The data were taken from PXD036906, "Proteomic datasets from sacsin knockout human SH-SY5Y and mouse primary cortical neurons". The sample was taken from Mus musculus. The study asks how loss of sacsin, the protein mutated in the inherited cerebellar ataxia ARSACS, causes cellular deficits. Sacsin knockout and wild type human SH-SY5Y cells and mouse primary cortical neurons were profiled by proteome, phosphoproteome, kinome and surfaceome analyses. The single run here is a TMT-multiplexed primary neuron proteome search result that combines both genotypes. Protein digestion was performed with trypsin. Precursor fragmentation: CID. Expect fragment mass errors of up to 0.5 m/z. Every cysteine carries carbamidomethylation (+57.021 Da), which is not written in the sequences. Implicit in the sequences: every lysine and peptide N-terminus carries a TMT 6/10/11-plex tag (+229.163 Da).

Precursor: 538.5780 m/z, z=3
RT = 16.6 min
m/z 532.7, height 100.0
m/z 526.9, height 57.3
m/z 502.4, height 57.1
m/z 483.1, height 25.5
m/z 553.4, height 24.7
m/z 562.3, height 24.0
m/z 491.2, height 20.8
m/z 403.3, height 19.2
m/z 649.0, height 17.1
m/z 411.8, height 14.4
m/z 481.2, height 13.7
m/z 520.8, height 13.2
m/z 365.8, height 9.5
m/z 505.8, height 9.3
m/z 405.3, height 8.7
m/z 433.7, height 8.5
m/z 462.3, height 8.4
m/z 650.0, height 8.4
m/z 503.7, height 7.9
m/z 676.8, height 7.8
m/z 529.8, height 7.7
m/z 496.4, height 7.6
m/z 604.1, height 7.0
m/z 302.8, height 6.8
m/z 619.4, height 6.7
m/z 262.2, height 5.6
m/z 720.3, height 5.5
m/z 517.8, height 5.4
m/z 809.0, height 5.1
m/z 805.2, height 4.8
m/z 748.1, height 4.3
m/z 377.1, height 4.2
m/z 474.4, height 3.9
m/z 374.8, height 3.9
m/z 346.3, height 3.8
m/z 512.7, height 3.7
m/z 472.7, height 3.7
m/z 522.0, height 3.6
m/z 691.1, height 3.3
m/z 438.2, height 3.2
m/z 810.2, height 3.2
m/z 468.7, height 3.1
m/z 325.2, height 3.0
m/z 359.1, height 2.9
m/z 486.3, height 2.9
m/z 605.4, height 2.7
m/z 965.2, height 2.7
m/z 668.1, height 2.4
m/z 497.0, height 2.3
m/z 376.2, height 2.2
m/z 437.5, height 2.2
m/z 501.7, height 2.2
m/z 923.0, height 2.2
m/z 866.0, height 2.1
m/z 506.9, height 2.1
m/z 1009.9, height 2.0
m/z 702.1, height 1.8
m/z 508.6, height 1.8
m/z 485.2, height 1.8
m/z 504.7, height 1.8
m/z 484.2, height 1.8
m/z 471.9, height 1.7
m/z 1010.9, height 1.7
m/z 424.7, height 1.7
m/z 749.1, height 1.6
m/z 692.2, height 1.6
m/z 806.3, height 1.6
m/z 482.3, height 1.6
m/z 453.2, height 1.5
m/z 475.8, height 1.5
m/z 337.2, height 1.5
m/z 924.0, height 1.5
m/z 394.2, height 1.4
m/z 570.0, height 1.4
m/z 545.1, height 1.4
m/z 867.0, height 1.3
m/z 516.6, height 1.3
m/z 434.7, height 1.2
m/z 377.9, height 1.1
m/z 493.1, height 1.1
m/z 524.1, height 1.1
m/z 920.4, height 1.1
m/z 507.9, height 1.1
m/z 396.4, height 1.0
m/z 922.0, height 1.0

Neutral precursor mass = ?
That works out to 1612.712 Da: (m/z − 1.00728) × 3.

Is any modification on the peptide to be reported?
Yes, record oxidation on M1.

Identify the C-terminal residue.
Arginine (R).

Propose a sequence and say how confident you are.
M(+15.99)VQSGGCSANDSR
How sure: 99%

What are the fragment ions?
262.2 (y2), 325.2 (y6^2), 359.1 (y3-H2O), 403.3 (b6^2), 405.3 (y7^2), 433.7 (y8^2), 462.3 (y9^2), 483.1 (b7^2), 491.2 (y4), 505.8 (y10^2), 526.9 (b8^2), 532.7 (precursor-H2O^3), 553.4 (b9-H2O^2), 562.3 (y5 or b9^2), 604.1 (b3), 649.0 (y6), 650.0 (y6 isotope), 676.8 (b11^2), 805.2 (b6), 806.3 (b6 isotope), 965.2 (b7)

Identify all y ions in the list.
y2, y4, y6, y7, y8, y9 and y10.